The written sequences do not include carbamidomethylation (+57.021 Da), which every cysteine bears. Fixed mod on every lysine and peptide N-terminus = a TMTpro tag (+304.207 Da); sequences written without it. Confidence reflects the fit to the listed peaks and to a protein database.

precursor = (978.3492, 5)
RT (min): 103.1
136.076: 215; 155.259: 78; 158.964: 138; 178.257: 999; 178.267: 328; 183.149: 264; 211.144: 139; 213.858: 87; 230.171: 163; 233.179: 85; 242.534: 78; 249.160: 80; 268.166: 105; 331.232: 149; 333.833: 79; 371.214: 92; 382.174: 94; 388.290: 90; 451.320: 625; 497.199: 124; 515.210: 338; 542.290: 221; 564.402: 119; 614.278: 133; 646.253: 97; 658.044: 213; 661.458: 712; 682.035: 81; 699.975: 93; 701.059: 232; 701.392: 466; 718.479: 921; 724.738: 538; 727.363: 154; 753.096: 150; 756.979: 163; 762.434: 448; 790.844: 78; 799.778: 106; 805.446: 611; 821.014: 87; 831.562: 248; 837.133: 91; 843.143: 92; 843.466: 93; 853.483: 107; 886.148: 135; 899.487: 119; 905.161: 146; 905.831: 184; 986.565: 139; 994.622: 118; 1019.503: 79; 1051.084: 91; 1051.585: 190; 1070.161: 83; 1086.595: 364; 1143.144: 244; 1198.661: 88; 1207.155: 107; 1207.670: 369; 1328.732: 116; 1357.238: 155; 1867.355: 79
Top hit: KKLDDQSEDEALELEGPLIMPGSGTDVLYIGPLK
Conf.: very likely, 90%
Mods: only the fixed ones
Theoretical neutral mass: 4886.6985 Da
Mass error: +2.3 ppm
Share of listed intensity explained: 66%
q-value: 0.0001
From protein: Fermitin family member 2 (Fermt2, A6X940)
Position in protein: 153-186
Neutral mass: 4886.710 Da
Stretches of unproven order: K1-D5, S7-D9, P17-L28
Identified fragments:
136.076: 215 "immonium Y"; 155.259: 78 "?"; 158.964: 138 "?"; 178.257: 999 "?"; 178.267: 328 "?"; 183.149: 264 "int. PL-CO"; 211.144: 139 "int. PL"; 213.858: 87 "?"; 230.171: 163 "?"; 233.179: 85 "?"; 242.534: 78 "?"; 249.160: 80 "?"; 268.166: 105 "int. GPL"; 331.232: 149 "y3(2+)"; 333.833: 79 "?"; 371.214: 92 "?"; 382.174: 94 "?"; 388.290: 90 "?"; 451.320: 625 "y1"; 497.199: 124 "?"; 515.210: 338 "int. PGSGTD"; 542.290: 221 "?"; 564.402: 119 "y2"; 614.278: 133 "?"; 646.253: 97 "?"; 658.044: 213 "b9(3+)"; 661.458: 712 "y3"; 682.035: 81 "?"; 699.975: 93 "?"; 701.059: 232 "b10(3+)"; 701.392: 466 "b10(3+) isotope"; 718.479: 921 "y4"; 724.738: 538 "b11(3+)"; 727.363: 154 "?"; 753.096: 150 "?"; 756.979: 163 "b5(2+)"; 762.434: 448 "b12(3+)"; 790.844: 78 "?"; 799.778: 106 "?"; 805.446: 611 "b13(3+)"; 821.014: 87 "b6(2+)"; 831.562: 248 "y5"; 837.133: 91 "?"; 843.143: 92 "b14(3+)"; 843.466: 93 "?"; 853.483: 107 "?"; 886.148: 135 "b15(3+)"; 899.487: 119 "?"; 905.161: 146 "b16(3+)"; 905.831: 184 "?"; 986.565: 139 "b9(2+)"; 994.622: 118 "y6"; 1019.503: 79 "?"; 1051.084: 91 "b10(2+)"; 1051.585: 190 "b10(2+) isotope"; 1070.161: 83 "?"; 1086.595: 364 "b11(2+)"; 1143.144: 244 "b12(2+)"; 1198.661: 88 "b13-H2O(2+)"; 1207.155: 107 "?"; 1207.670: 369 "b13(2+)"; 1328.732: 116 "b15(2+)"; 1357.238: 155 "b16(2+)"; 1867.355: 79 "?"

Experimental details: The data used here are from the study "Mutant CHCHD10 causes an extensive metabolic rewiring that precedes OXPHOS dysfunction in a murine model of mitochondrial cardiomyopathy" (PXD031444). organism=Mus musculus. Recorded for this sample: material: heart. Digestion protease: trypsin. Acquisition: HCD on Orbitrap Fusion Lumos.